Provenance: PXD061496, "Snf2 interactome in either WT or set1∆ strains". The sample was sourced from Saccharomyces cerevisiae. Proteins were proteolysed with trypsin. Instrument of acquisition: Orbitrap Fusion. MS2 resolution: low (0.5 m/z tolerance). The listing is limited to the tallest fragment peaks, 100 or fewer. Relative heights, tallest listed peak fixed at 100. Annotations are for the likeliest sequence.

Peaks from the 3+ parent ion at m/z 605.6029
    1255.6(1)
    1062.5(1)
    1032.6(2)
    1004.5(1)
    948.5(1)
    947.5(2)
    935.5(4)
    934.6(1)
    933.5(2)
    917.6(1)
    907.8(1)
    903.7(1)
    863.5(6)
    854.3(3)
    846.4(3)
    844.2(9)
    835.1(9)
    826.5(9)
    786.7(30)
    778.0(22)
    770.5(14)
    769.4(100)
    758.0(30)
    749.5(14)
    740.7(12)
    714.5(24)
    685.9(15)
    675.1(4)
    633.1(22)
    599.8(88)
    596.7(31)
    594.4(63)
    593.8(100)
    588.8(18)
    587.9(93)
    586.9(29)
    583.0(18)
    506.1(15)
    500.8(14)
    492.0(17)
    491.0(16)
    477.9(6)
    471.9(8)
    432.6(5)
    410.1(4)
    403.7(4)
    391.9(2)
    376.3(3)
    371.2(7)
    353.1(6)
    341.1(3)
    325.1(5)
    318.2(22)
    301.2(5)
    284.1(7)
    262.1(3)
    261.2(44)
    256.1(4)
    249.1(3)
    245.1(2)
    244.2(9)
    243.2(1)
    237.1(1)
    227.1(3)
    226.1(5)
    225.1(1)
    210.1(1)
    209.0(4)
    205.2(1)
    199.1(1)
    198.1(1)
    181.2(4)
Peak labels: {"y2 +NK": 261.2, "y3 +D": 376.3, "y7": 863.5, "y7^2": 432.6, "y8^2 +H": 500.8, "y10^2 +TY": 633.1, "y11^2 +Y": 714.5, "y12^2 +S": 758.0, "y13^2 +G": 786.7, "y14^2 +D": 844.2, "b2 +QD": 244.2, "b3 +G": 301.2, "b13^2": 778.0, "y7-NH3": 846.4, "y8-H2O^2": 492.0, "b2-H2O": 226.1, "b3-NH3": 284.1, "b4-NH3": 371.2, "b14^2 or y14-H2O^2": 835.1, "precursor-H2O^3": 599.8}
Candidate sequences:
1. QDGSYTYHSTNK[+57.0215]DNK, probability 0.50
2. QDGSYTYHSTNKD[+57.0215]NK, probability 0.20